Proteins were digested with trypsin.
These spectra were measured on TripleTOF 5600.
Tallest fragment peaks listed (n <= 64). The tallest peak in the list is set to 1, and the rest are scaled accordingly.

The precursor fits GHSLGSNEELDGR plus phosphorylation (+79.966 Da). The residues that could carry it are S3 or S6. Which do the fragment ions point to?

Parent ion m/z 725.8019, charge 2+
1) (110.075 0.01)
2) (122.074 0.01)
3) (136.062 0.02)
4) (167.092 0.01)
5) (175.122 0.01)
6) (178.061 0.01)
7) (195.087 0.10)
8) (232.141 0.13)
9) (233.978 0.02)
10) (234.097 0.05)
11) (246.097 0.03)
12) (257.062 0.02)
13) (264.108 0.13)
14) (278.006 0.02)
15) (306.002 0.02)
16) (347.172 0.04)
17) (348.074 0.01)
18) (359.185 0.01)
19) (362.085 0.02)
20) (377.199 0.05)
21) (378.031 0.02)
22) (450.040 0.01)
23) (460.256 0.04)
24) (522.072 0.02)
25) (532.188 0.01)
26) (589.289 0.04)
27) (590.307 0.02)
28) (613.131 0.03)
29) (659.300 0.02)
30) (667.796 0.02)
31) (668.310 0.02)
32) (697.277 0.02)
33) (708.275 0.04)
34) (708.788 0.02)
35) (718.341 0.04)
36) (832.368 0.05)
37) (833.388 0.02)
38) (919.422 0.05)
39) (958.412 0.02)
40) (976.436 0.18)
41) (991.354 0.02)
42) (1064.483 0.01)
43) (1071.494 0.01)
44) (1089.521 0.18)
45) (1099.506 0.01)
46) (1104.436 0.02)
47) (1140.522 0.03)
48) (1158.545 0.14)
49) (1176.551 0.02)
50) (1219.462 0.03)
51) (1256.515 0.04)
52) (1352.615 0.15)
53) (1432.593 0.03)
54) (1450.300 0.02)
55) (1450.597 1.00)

Putting the modification on S3 matches y8 at 919.422, y9 at 976.436 and y10 at 1089.521; putting it on S6 does not. The modification sits at S3, so the peptide is GHS(ph)LGSNEELDGR.

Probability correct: 99%
What each peak is:
mz,ion
175.122,y1
232.141,y2
347.172,y3
460.256,y4
589.289,y5
718.341,y6
832.368,y7
919.422,y8
976.436,y9
1089.521,y10
1256.515,y11
697.277,y12++
195.087,b2
362.085,b3
532.188,b5
991.354,b9
1104.436,b10
1219.462,b11
958.412,y9-H2O
1071.494,y10-H2O
1158.545,y11-H3PO4
264.108,b3-H3PO4
377.199,b4-H3PO4
167.092,a2
1450.597,precursor